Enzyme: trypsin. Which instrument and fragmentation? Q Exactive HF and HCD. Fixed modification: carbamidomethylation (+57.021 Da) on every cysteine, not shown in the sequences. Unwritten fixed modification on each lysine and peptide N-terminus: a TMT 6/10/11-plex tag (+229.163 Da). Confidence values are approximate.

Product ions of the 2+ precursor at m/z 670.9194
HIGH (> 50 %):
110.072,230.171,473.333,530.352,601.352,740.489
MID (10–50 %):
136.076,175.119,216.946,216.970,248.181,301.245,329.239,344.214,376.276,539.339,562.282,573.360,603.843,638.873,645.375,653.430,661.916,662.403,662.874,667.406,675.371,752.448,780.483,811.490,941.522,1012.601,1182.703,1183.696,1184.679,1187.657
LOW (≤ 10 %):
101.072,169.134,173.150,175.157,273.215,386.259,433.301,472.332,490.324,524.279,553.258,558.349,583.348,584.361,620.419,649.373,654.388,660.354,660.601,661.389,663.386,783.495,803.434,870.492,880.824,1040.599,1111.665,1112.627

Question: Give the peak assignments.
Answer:
376.276: y1 +K
433.301: y2 +G
530.352: y3 +P
740.489: y5 +PL
1012.601: y8 +GSQ
329.239: b1 +V
386.259: b2 +G
601.352: b4 +SQ
811.490: b6 +PL
583.348: b4-H2O
301.245: a1
573.360: a4
783.495: a6
661.916: precursor-H2O²⁺
662.403: precursor-NH3²⁺
101.072: immonium Q
230.171: whole tag

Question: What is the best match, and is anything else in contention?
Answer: VGSQPLPGK
P(correct): 0.99
Alternatives: none in contention

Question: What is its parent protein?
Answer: Nucleoside-triphosphatase, cancer-related (Ntpcr, A0A8I6GIM3), residues 126 to 134.

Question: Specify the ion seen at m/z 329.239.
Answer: m/z 329.239 corresponds to b1, i.e. the first residue (V), charge 1+.

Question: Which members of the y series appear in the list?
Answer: y1, y2, y3, y5 and y8.

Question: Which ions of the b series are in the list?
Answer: b1, b2, b4 and b6.